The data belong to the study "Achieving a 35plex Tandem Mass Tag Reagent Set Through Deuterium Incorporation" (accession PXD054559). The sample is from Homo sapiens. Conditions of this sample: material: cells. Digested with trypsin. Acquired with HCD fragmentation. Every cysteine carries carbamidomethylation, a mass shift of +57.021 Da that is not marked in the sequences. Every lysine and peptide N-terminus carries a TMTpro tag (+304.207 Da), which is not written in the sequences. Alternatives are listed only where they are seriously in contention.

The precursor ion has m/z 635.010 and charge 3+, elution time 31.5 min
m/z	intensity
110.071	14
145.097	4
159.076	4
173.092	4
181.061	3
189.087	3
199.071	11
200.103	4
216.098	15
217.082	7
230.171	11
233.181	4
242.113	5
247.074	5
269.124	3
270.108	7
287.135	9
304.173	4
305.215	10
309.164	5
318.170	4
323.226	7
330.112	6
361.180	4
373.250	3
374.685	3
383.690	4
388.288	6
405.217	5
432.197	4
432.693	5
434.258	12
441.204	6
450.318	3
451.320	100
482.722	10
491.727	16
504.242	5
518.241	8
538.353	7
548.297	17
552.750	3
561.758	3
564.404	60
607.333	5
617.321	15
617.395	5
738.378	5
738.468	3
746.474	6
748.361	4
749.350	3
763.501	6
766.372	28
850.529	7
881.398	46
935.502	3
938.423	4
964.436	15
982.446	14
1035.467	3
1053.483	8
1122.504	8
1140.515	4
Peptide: ENSMDTASQAIK
Match confidence: 99%
Could also be: none close
Modified residues: only the fixed ones
Molecular formula: C67[13C]14H137N17[15N]4O28S
Theoretical neutral mass: 1902.0014 Da
Share of listed intensity explained: 71%
Backbone bonds with an ion: 9 of 11
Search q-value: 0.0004
From protein: Suppressor of IKBKE 1 (SIKE1, Q9BRV8)
Taxon: Homo sapiens
Assigned peaks:
110.071	14	?
145.097	4	internal TA-28
159.076	4	internal AS
173.092	4	internal TA
181.061	3	?
189.087	3	internal DT-28
199.071	11	internal DT-18
200.103	4	internal QA
216.098	15	internal SQ
217.082	7	internal DT
230.171	11	?
233.181	4	?
242.113	5	?
247.074	5	internal MD
269.124	3	internal ASQ-18
270.108	7	?
287.135	9	internal ASQ
304.173	4	?
305.215	10	cleaved tag
309.164	5	?
318.170	4	?
323.226	7	?
330.112	6	?
361.180	4	?
373.250	3	?
374.685	3	?
383.690	4	?
388.288	6	?
405.217	5	?
432.197	4	?
432.693	5	?
434.258	12	b1
441.204	6	?
450.318	3	?
451.320	100	y1
482.722	10	?
491.727	16	?
504.242	5	?
518.241	8	?
538.353	7	?
548.297	17	b2
552.750	3	?
561.758	3	?
564.404	60	y2
607.333	5	a3
617.321	15	b3-18
617.395	5	?
738.378	5	a4
738.468	3	?
746.474	6	y4-17
748.361	4	b4-18
749.350	3	b4-17
763.501	6	y4
766.372	28	b4
850.529	7	y5
881.398	46	b5
935.502	3	?
938.423	4	?
964.436	15	b6-18
982.446	14	b6
1035.467	3	b7-18
1053.483	8	b7
1122.504	8	b8-18
1140.515	4	b8